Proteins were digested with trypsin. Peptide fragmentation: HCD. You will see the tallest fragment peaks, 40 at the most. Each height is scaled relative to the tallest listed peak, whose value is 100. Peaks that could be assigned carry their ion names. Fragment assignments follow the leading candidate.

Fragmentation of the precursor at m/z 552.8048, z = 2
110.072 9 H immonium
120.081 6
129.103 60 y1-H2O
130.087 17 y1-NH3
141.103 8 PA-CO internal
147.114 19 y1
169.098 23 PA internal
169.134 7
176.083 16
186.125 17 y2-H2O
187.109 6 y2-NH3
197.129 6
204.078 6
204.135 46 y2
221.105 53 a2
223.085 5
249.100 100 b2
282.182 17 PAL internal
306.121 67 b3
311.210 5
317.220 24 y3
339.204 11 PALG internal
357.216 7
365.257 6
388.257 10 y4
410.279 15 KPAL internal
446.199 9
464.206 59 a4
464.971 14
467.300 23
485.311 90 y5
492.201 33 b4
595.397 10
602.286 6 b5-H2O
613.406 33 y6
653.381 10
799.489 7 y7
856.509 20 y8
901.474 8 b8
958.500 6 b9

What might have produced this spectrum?
[Gln->pyro-Glu]-QHGWKPALGK 0.99

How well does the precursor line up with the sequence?
theoretical_mz=552.8011; error=+6.7 ppm.